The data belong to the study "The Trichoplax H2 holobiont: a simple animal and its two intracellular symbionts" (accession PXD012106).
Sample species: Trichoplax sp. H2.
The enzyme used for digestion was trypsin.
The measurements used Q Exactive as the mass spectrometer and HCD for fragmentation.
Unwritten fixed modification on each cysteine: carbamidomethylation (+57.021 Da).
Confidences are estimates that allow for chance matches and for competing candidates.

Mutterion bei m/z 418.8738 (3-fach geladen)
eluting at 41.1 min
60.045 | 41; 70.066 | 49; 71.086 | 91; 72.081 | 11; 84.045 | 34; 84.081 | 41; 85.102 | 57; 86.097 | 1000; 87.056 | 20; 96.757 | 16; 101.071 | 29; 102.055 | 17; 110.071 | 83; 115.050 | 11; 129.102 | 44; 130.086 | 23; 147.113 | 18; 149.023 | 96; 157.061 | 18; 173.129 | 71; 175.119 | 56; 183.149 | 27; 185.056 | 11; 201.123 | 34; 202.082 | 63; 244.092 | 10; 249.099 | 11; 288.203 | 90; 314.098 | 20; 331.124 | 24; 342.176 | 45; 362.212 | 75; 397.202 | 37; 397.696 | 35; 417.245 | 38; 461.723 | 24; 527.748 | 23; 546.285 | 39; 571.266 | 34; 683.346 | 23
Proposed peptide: LSNEQHEELR, 0.99
Mods: none
Bonds covered: 7 of 9
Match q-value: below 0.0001
Protein match: Uncharacterized protein (TRIADDRAFT_54514, B3RS91)
Residues: 98-107
Neutral mass: 1253.600 Da
Order not fixed by the main ion series: N3-Q5
Fragment annotation: Imm-S 60.045 | Imm-E-18 84.045 | Imm-L/I 86.097 | Imm-N 87.056 | Imm-Q 101.071 | Imm-E 102.055 | Imm-H 110.071 | a2 173.129 | y1 175.119 | b2 201.123 | internal-SN 202.082 | internal-NE 244.092 | y2 288.203 | internal-SNE 331.124 | y5(2+) 342.176 | y6-18(2+) 397.202 | y6-17(2+) 397.696 | y3 417.245 | y7-18(2+) 461.723 | y8(2+) 527.748 | y4 546.285 | y9(2+) 571.266 | y5 683.346